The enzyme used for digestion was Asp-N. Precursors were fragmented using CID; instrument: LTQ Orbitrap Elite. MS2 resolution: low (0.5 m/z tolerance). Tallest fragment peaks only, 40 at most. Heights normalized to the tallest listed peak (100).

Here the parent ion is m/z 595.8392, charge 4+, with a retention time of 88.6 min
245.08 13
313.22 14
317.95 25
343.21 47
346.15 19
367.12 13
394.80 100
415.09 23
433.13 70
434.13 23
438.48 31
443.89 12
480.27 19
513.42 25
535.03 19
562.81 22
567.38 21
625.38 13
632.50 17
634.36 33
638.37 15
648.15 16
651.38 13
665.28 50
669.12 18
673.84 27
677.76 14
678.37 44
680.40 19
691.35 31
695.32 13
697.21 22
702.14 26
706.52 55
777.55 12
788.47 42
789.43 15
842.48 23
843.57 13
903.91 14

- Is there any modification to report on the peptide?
  No modifications to list.

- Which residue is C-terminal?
  That is arginine (R).

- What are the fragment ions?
    343.21 y3
  480.27 y4
  634.36 y6
  691.35 y7
  346.15 y7 2+
  788.47 y8
  394.80 y8 2+
  438.48 y9 2+
  665.28 y13 2+
  443.89 y13 3+
  245.08 b2
  842.48 b7
  697.21 b12 2+
  680.40 b19 3+
  638.37 b11-H2O 2+
  789.43 y8 isotope
  843.57 b7 isotope

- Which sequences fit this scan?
  DELEKLNPLKLVLSPGPGHPAR, 99%